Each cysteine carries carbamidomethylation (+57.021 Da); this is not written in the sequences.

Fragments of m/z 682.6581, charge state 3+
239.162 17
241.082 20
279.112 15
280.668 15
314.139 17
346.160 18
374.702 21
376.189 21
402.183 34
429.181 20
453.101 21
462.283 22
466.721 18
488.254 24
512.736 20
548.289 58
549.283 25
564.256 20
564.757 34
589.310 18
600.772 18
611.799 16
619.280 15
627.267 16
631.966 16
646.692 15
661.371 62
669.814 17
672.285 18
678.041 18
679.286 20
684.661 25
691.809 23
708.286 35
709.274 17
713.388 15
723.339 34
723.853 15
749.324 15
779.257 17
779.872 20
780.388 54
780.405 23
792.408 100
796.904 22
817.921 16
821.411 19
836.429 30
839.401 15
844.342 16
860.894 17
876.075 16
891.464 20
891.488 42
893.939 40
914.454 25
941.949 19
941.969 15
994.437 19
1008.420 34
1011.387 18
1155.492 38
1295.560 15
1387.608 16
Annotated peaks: 548.289 -> y5, 661.371 -> y6, 792.408 -> y7, 891.488 -> y8, 941.949 -> y17 2+, 1008.420 -> b9, 1155.492 -> b10, 402.183 -> int LGCA
Possible identities:
  YGSFDHIGMFVMLGCAIK (90%)
Monoisotopic mass: 2044.9573 Da | Precursor error: -2.4 ppm | Explained intensity: 25% | Bonds covered: 6 of 17 | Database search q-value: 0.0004 | Observed mass: 2044.952 Da

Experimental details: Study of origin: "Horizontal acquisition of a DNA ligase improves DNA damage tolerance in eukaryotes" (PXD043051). Biological source: Adineta vaga. Recorded for this sample: material: whole animal soluble protein extract. Protein cleavage by trypsin. Data were collected on timsTOF Pro.